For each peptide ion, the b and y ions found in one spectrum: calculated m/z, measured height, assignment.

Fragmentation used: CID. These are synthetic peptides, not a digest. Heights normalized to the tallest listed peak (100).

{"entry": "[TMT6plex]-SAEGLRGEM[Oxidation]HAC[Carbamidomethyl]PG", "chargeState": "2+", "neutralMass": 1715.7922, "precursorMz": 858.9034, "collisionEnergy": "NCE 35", "peakList": [[517.282, 17, "b_3"], [572.255, 8, "y_10++"], [657.327, 17, "b_10++"], [687.387, 17, "b_5"], [692.846, 33, "b_11++"], [772.861, 100, "b_12++"], [843.489, 8, "b_6"], [1029.553, 8, "b_8"], [1200.525, 17, "y_11"], [1384.684, 17, "b_11"]]}

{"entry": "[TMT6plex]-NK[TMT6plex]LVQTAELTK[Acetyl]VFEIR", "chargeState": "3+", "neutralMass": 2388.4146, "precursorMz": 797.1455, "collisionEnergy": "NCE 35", "peakList": [[288.203, 19, "y_2"], [351.239, 9, "b_2++"], [407.781, 28, "b_3++"], [417.246, 10, "y_3"], [457.315, 39, "b_4++"], [521.345, 44, "b_5++"], [564.314, 18, "y_4"], [571.869, 20, "b_6++"], [588.835, 7, "y_9++"], [607.387, 31, "b_7++"], [624.353, 5, "y_10++"], [663.382, 40, "y_5"], [671.908, 100, "b_8++"], [674.877, 16, "y_11++"], [701.471, 4, "b_2"], [728.450, 47, "b_9++"], [778.974, 38, "b_10++"], [788.441, 12, "y_13++"], [814.555, 5, "b_3"], [833.488, 24, "y_6"], [864.027, 11, "b_11++"], [913.624, 43, "b_4"], [934.536, 43, "y_7"], [987.095, 9, "b_13++"], [1023.612, 6, "y_15++"], [1041.682, 6, "b_5"], [1047.620, 31, "y_8"], [1051.617, 22, "b_14++"], [1108.159, 29, "b_15++"], [1142.730, 3, "b_6"], [1176.662, 17, "y_9"], [1213.767, 4, "b_7"], [1247.699, 18, "y_10"], [1342.809, 1, "b_8"], [1348.747, 19, "y_11"], [1455.894, 6, "b_9"], [1476.806, 9, "y_12"], [1556.941, 5, "b_10"], [1575.874, 2, "y_13"]]}

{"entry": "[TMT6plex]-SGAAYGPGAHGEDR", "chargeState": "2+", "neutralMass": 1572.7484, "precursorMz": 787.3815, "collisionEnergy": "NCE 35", "peakList": [[290.146, 21, "y_2"], [317.202, 17, "b_1"], [374.224, 22, "b_2"], [419.694, 4, "y_8++"], [445.261, 53, "b_3"], [448.204, 1, "y_9++"], [476.210, 8, "y_4"], [516.298, 81, "b_4"], [529.736, 3, "y_10++"], [549.780, 13, "b_10++"], [578.291, 20, "b_11++"], [600.773, 2, "y_12++"], [613.269, 19, "y_5"], [629.284, 12, "y_13++"], [642.812, 22, "b_12++"], [679.361, 79, "b_5"], [684.306, 17, "y_6"], [700.326, 53, "b_13++"], [736.383, 61, "b_6"], [741.327, 22, "y_7"], [833.435, 3, "b_7"], [838.380, 55, "y_8"], [890.457, 21, "b_8"], [895.402, 100, "y_9"], [961.494, 47, "b_9"], [1058.465, 74, "y_10"], [1098.553, 27, "b_10"], [1129.502, 44, "y_11"], [1155.574, 7, "b_11"], [1200.539, 11, "y_12"], [1257.561, 26, "y_13"], [1284.617, 39, "b_12"], [1399.644, 92, "b_13"]]}

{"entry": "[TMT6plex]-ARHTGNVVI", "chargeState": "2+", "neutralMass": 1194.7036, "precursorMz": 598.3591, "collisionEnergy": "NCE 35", "peakList": [[433.743, 14, "b_6++"], [457.308, 2, "b_2"], [483.278, 61, "b_7++"], [532.812, 100, "b_8++"], [739.410, 2, "y_7"], [866.479, 1, "b_6"], [965.548, 3, "b_7"]]}

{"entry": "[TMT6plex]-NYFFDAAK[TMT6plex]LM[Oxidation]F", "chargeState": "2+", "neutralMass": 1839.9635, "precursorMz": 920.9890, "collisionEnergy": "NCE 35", "peakList": [[313.122, 2, "y_2"], [344.213, 22, "b_1"], [507.276, 38, "b_2"], [654.345, 46, "b_3"], [667.854, 2, "y_9++"], [708.390, 73, "b_8++"], [764.932, 100, "b_9++"], [783.464, 11, "y_4"], [801.413, 32, "b_4"], [838.450, 60, "b_10++"], [854.501, 17, "y_5"], [916.440, 2, "b_5"], [925.538, 23, "y_6"], [987.477, 17, "b_6"], [1040.565, 15, "y_7"], [1058.514, 20, "b_7"], [1187.633, 19, "y_8"], [1334.702, 14, "y_9"], [1415.772, 5, "b_8"], [1497.765, 8, "y_10"], [1528.856, 3, "b_9"]]}

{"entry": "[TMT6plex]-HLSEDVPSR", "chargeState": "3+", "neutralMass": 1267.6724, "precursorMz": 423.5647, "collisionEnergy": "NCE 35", "peakList": [[175.119, 6, "y_1"], [180.106, 6, "y_3++"], [229.640, 4, "y_4++"], [240.660, 4, "b_2++"], [262.151, 3, "y_2"], [284.176, 23, "b_3++"], [348.698, 11, "b_4++"], [351.674, 4, "y_6++"], [359.204, 72, "y_3"], [367.229, 21, "b_1"], [395.190, 8, "y_7++"], [406.211, 100, "b_5++"], [451.733, 7, "y_8++"], [455.745, 23, "b_6++"], [458.272, 17, "y_4"], [480.313, 14, "b_2"], [504.272, 1, "b_7++"], [547.788, 3, "b_8++"], [567.345, 7, "b_3"], [573.299, 22, "y_5"], [696.388, 2, "b_4"], [702.342, 12, "y_6"], [789.374, 4, "y_7"], [811.415, 8, "b_5"], [910.483, 2, "b_6"]]}

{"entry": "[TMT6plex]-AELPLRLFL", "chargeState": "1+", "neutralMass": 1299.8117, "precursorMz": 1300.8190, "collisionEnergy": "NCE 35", "peakList": [[430.250, 15, "b_2"], [543.334, 26, "b_3"], [548.355, 4, "y_4"], [640.387, 3, "b_4"], [661.440, 1, "y_5"], [753.471, 8, "b_5"], [758.492, 21, "y_6"], [871.576, 100, "y_7"], [909.572, 21, "b_6"], [1000.619, 3, "y_8"], [1022.656, 7, "b_7"], [1169.724, 17, "b_8"]]}